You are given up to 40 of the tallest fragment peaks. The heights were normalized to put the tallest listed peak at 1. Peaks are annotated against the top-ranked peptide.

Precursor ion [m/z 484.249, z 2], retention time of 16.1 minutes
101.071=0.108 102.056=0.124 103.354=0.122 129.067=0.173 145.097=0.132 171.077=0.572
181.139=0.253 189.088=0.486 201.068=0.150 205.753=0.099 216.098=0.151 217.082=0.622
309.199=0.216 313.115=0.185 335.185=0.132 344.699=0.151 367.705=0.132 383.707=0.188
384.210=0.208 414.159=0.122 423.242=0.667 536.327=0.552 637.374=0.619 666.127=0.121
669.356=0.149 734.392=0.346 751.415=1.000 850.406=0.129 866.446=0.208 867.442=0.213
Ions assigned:
- y1 +R(+6), 181.139
- y2 +Q, 309.199
- y3 +N, 423.242
- y4 +L, 536.327
- y5 +T, 637.374
- y6 +N, 751.415
- y7 +D, 866.446
- b2 +TD, 217.082
- y6-NH3, 734.392
- b3-H2O, 313.115
- b4-H2O, 414.159
- a2, 189.088
- NT internal, 216.098
- Q immonium, 101.071
- y7 isotope, 867.442
Best hit: TDNTLNQR(+6)
Estimated probability: 0.99
Calculated mass: 966.4826 Da | Protein: Polypyrimidine tract-binding protein 2 (PTBP2, Q9UKA9) | Protein's organism: Homo sapiens | Observed mass: 966.483 Da

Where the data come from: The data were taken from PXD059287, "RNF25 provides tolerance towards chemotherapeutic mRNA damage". The sample derives from Homo sapiens. Sample details: strain: HAP1; material: cells; dose: 5 µM; time: 4 hours; extract: diGly (ubiquitin remnant) peptide enrichment. The sample was digested using trypsin. Recorded with HCD fragmentation (instrument: Q Exactive Plus).